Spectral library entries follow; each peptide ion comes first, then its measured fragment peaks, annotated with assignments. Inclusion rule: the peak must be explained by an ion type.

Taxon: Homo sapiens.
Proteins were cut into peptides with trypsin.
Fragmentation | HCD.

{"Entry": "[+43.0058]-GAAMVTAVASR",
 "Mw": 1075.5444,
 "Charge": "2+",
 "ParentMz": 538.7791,
 "msms": [[243.109, 100.0, "b3"], [604.341, 73.6, "y6"], [172.072, 71.5, "b2"], [143.118, 61.1, "internal AV-CO"], [703.410, 57.0, "y7"], [834.450, 35.1, "y8"], [374.150, 25.1, "b4"], [175.119, 24.5, "y1"], [503.294, 19.9, "y5"], [245.128, 14.6, "y2-NH3"], [215.114, 13.6, "a3"], [432.257, 13.1, "y4"], [144.077, 9.4, "a2"], [333.190, 8.4, "y3"], [171.113, 8.4, "internal AV"], [101.035, 7.4, "b1"], [262.151, 6.7, "y2"], [316.164, 5.7, "y3-NH3"], [175.092, 5.3, "internal AM-CO"], [201.123, 5.1, "internal VT"], [258.146, 5.1, "internal VAS"], [104.053, 5.0, "M immonium"], [685.395, 4.4, "y7-H2O"], [158.092, 4.3, "y1-NH3"], [203.085, 4.3, "internal AM"], [329.182, 4.2, "internal AVAS"], [173.129, 4.1, "internal VT-CO"], [242.149, 3.5, "internal AVA"], [343.198, 3.1, "internal TAVA"], [473.217, 3.1, "b5"], [173.092, 3.1, "internal TA"], [112.087, 3.1, "R-NH3 immonium"], [155.082, 3.0, "internal TA-H2O"]]}
P(correct): 99%